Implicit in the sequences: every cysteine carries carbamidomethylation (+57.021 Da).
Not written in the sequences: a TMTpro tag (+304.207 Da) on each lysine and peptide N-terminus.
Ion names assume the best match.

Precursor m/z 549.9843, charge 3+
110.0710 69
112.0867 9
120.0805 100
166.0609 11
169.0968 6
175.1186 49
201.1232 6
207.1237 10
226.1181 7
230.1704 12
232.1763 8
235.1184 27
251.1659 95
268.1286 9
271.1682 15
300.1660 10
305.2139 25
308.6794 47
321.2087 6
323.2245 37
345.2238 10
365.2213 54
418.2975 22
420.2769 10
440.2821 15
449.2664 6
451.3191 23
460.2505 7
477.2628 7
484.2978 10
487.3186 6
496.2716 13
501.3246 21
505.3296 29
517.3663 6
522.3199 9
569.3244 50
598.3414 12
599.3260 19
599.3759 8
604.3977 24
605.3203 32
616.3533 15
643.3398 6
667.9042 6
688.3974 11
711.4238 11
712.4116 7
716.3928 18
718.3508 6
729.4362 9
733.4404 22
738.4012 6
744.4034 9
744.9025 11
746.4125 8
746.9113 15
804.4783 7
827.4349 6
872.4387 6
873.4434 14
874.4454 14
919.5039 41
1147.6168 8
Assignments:
- y_1 +R, 175.1186
- y_4 +GLR, 501.3246
- y_4^2, 251.1659
- y_5 +N(deam), 616.3533
- y_5^2, 308.6794
- y_6 +I, 729.4362
- y_6^2, 365.2213
- b_1 +L, 418.2975
- b_2 +S, 505.3296
- b_3 +V, 604.3977
- b_4 +E, 733.4404
- b_5 +A, 804.4783
- b_6 +D, 919.5039
- b_8 +IN(deam), 1147.6168
- y_4-NH3, 484.2978
- y_5-NH3, 599.3260
- y_5-NH3^2, 300.1660
- y_6-NH3, 712.4116
- y_7-NH3, 827.4349
- b_2-H2O, 487.3186
- imm(R-NH3), 112.0867
- cleaved tag, 305.2139
Match: LSVEADIN(deam)GLRR, 99%
Explained intensity: 44% | Backbone bonds with an ion: 9 of 11 | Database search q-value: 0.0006 | Protein: Keratin, type I cytoskeletal 17 (KRT17, Q04695) | Protein positions: 181-192 | Organism: Homo sapiens | Measured neutral mass: 1646.931 Da | Stretches of unproven order: G9-R11

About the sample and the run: The sample is from Homo sapiens. Proteins were digested with trypsin. The peptide ions were fragmented by HCD; the mass spectrometer was Orbitrap Exploris 480.